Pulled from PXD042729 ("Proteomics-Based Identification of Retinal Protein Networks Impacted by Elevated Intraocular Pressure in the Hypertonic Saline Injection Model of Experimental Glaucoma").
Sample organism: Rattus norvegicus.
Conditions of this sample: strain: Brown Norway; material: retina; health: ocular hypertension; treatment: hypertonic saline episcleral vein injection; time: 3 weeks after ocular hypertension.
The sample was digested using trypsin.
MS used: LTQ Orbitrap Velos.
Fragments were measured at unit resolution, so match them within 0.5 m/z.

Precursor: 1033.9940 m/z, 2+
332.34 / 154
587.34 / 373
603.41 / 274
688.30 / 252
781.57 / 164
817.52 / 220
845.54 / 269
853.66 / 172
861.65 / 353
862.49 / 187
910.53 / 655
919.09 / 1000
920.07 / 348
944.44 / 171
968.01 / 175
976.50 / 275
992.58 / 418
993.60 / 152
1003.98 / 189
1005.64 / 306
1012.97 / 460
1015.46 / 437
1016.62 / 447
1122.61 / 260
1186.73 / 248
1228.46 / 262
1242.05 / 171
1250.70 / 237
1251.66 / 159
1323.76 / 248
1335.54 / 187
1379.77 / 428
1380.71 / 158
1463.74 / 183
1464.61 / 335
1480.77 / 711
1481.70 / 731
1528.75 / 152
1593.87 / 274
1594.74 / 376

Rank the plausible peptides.
DDDKLTEEEFIEGTLANK - 99%

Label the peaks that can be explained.
332.34 y3; 587.34 b5; 603.41 y6; 688.30 b6; 817.52 b7; 845.54 y8; 861.65 y15++; 919.09 y16++; 976.50 y17++; 992.58 y9; 993.60 y9 13C; 1250.70 y11; 1251.66 y11 13C; 1335.54 b11; 1379.77 y12; 1380.71 y12 13C; 1463.74 y13-NH3; 1464.61 b12; 1480.77 y13; 1481.70 y13 13C; 1593.87 y14